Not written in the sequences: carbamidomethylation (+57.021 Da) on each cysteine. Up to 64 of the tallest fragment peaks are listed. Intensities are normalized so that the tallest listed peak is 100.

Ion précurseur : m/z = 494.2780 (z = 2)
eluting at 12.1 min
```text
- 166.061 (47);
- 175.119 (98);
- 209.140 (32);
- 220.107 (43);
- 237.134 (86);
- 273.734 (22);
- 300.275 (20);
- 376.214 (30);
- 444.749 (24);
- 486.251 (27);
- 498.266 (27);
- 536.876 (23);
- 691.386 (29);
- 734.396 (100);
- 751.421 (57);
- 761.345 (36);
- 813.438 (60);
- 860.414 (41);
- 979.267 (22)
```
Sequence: VHPRPPER
Match confidence: 0.98
Chemical formula: C43H70N16O11
Calculated monoisotopic mass: 986.5410 Da
Precursor error: +0.5 ppm
Explained intensity: 59%
Cleavages seen: 3 of 7
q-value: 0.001
Protein's organism: Aquifex aeolicus
Fragment ions: 175.12 is y1 | 209.14 is a2 | 237.13 is b2 | 376.21 is y6^2 | 498.27 is y4 | 734.40 is y6-NH3 | 751.42 is y6 | 813.44 is b7

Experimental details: Biological source: Aquifex aeolicus. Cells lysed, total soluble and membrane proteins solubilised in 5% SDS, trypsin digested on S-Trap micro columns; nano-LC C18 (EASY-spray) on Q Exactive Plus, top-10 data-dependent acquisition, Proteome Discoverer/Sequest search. Proteins were cut into peptides with trypsin. MS/MS fragmentation: HCD.